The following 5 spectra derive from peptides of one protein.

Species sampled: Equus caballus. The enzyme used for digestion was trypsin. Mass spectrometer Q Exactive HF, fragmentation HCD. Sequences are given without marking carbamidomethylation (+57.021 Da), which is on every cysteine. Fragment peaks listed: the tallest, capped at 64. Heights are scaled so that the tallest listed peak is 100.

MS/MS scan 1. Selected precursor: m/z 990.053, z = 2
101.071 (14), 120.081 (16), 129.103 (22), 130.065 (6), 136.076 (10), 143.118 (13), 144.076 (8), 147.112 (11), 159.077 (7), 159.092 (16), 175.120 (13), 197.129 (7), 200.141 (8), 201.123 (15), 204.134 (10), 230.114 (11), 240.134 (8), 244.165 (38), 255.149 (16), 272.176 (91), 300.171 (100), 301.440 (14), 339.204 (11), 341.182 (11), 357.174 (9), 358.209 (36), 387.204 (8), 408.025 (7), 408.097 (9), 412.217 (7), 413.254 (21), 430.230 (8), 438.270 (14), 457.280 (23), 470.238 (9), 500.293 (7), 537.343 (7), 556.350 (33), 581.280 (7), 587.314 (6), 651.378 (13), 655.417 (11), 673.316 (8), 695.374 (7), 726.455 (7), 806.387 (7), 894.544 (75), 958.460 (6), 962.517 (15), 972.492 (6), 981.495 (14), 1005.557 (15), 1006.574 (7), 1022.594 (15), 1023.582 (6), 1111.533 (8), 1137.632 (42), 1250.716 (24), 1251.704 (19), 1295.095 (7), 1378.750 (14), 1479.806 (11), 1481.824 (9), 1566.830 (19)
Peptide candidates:
1. WLISTQLDQPAAVVVNPK (confidence 0.99)
Explained peaks: 300.171: b2, 272.176: a2, 894.544: y9, 1137.632: y11, 244.165: y2, 358.209: y3, 556.350: y5, 1250.716: y12, 457.280: y4, 129.103: y1-H2O, 413.254: b3, 1566.830: y15, 159.092: W immonium, 201.123: internal IS, 1005.557: y10-NH3, 1022.594: y10, 1378.750: y13, 101.071: Q immonium, 438.270: internal PAAVV, 1479.806: y14, 230.114: internal TQ, 339.204: internal PAAV, 147.112: y1, 341.182: y3-NH3, 655.417: y6, 357.174: internal QLD, 240.134: internal PAA, 430.230: internal ISTQ, 537.343: internal PAAVVV, 726.455: y7, 500.293: b4

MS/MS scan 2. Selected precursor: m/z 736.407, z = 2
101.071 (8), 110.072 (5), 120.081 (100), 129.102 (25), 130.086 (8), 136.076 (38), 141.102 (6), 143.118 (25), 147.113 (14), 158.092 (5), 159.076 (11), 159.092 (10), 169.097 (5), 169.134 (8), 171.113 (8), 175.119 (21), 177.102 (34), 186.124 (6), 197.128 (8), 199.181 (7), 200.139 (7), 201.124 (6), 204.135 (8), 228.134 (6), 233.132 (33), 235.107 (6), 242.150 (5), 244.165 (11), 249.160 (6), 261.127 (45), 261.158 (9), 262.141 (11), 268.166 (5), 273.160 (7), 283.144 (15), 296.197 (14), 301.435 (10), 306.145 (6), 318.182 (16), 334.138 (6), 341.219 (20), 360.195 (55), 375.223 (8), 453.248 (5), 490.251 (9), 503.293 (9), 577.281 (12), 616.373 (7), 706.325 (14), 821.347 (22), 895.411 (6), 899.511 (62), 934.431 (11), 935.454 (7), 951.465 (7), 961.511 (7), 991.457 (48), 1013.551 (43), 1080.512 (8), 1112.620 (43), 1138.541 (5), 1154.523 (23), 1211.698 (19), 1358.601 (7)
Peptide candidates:
1. M[+15.9949]LVVNPWLTQVR (confidence 0.99)
Explained peaks: 899.511: y7, 360.195: b3, 261.127: b2, 1112.620: y9, 1013.551: y8, 233.132: a2, 175.119: y1, 1211.698: y10, 296.197: b3-CH4SO, 159.092: W immonium, 503.293: y4, 197.128: b2-CH4SO, 101.071: Q immonium, 616.373: y5, 158.092: y1-NH3
Looks chimeric with: LGFYGLDESDLDK (2+), giving 147.113: y1, 171.113: b2, 262.141: y2, 318.182: b3, 375.223: y3, 490.251: y4, 577.281: y5, 706.325: y6, 934.431: y8, 991.457: y9, 1154.523: y10

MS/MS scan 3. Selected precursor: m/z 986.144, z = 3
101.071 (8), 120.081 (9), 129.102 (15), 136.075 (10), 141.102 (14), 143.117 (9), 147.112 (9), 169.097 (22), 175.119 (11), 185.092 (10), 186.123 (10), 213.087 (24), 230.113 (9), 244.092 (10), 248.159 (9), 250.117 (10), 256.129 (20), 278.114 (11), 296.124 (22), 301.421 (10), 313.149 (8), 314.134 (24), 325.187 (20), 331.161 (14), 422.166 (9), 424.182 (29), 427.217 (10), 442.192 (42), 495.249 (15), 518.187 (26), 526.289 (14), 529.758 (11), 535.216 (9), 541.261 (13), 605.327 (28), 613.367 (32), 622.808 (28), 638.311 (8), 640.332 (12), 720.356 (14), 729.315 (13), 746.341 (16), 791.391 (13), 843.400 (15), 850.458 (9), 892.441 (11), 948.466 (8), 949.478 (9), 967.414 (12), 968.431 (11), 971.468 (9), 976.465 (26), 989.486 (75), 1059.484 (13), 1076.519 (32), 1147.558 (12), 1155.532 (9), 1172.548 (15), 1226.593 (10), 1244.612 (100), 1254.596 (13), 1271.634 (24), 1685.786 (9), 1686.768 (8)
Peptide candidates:
1. NYGSPINPSEIVPDTQPASPTADGTQATK (confidence 0.99)
Explained peaks: 1244.612: y13, 989.486: y10, 442.192: internal PDTQ, 1076.519: y11, 605.327: y6, 622.808: y13^2+, 213.087: internal PD, 314.134: internal PSE, 1271.634: b12, 169.097: internal PA, 296.124: internal PSE-H2O, 256.129: internal PAS, 325.187: internal PIN, 746.341: b7, 495.249: y10^2+, 129.102: y1-H2O, 1172.548: b11, 843.400: b8, 526.289: internal PSEIV, 720.356: y7, 141.102: internal PA-CO, 791.391: y8, 1254.596: b12-NH3, 729.315: b7-NH3, 1059.484: b10, 1147.558: y12, 892.441: y9, 278.114: b2, 529.758: y11-H2O^2+, 185.092: internal SP, 244.092: internal ADG, 136.075: Y immonium, 1226.593: y13-H2O, 250.117: a2, 427.217: internal PSEI, 971.468: y10-H2O, 1685.786: y17, 422.166: b4, 147.112: y1, 230.113: internal TQ, 1155.532: b11-NH3, 949.478: y19^2+, 248.159: y2, 101.071: Q immonium, 638.311: internal PINPSE

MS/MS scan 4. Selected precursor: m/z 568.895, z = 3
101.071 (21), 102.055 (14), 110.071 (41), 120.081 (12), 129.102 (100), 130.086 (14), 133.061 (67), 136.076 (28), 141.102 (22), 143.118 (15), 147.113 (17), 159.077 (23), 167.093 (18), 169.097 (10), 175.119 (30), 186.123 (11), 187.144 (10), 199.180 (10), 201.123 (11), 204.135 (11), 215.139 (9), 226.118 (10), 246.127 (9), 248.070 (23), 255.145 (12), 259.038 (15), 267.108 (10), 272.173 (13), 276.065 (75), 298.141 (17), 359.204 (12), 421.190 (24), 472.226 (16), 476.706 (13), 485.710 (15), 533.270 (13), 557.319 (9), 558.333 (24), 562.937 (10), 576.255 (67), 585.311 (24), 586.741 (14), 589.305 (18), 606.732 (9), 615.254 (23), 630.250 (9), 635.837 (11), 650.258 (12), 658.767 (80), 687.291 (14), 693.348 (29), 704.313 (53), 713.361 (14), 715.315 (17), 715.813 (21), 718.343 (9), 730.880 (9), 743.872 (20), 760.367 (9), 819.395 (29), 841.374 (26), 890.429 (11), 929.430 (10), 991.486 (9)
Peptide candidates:
1. DCISGSDEHQGCSPR (confidence 0.99)
Explained peaks: 658.767: y12^2+, 276.065: b2, 576.255: y5, 704.313: y6, 110.071: H immonium, 175.119: y1, 841.374: y7, 421.190: y7^2+, 248.070: a2, 615.254: y11^2+, 715.813: y13^2+ iso1, 101.071: Q immonium, 715.315: y13^2+, 485.710: y8^2+, 687.291: y6-NH3, 102.055: E immonium, 586.741: y10^2+, 476.706: y8-H2O^2+, 272.173: y2, 359.204: y3, 255.145: y2-NH3, 650.258: y12-NH3^2+, 201.123: internal IS, 267.108: internal EH

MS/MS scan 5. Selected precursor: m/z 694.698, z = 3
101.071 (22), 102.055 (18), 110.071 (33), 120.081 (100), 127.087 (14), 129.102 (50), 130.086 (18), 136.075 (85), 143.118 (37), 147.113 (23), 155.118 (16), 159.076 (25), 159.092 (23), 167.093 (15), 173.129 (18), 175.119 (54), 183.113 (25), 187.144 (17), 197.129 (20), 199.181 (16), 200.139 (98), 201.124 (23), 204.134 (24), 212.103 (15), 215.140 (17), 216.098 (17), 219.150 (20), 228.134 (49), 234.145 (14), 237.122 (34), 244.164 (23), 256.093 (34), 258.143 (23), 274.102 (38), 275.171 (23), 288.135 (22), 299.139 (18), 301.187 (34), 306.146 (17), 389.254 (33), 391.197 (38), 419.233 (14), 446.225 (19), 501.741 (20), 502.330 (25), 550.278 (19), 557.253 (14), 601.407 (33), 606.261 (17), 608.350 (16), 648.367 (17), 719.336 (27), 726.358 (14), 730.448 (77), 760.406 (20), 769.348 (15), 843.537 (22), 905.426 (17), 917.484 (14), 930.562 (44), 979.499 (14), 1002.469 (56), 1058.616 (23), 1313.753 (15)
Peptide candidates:
1. NLYYTNPGTQSIEVLTLR (confidence 0.99)
Explained peaks: 200.139: a2, 136.075: Y immonium, 730.448: y6, 175.119: y1, 228.134: b2, 930.562: y8, 391.197: b3, 601.407: y5, 389.254: y3, 502.330: y4, 1058.616: y9, 843.537: y7, 101.071: Q immonium, 102.055: E immonium, 648.367: y12-H2O^2+, 905.426: b8-H2O, 1313.753: y12, 769.348: b6

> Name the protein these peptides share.
Low-density lipoprotein receptor-related protein 2 (LRP2, F6ZGI6).